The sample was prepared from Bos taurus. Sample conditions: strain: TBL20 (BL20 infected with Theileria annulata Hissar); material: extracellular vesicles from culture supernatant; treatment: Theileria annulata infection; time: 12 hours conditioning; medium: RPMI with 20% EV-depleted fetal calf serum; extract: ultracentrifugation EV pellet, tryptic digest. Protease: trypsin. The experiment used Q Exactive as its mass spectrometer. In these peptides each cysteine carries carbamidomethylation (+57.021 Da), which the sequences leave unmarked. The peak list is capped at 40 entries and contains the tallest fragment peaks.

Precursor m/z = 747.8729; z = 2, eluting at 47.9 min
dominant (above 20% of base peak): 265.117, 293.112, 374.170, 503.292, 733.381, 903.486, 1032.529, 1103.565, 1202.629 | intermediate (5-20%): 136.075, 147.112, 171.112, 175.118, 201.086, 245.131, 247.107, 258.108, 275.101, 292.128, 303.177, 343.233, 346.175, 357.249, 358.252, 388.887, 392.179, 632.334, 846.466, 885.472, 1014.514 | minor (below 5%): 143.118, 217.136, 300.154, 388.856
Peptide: EYVAEGLTESIQR
Assignment confidence: very high, 99%
PTMs: none | Calculated monoisotopic mass: 1493.7362 Da | Intensity explained: 88% | Source protein: Leukocyte surface antigen CD53 (CD53, Q58DM3) | Position in protein: 112-124 | Precursor neutral mass: 1493.731 Da
Marked peaks:
  136.075 immonium Y
  143.118 internal VA-CO
  171.112 internal VA
  175.118 y1
  201.086 internal AE
  258.108 internal AEG
  265.117 a2
  275.101 b2-H2O
  293.112 b2
  300.154 internal VAE
  303.177 y2
  374.170 b3-H2O
  392.179 b3
  503.292 y4
  632.334 y5
  733.381 y6
  846.466 y7
  885.472 y8-H2O
  903.486 y8
  1014.514 y9-H2O
  1032.529 y9
  1103.565 y10
  1202.629 y11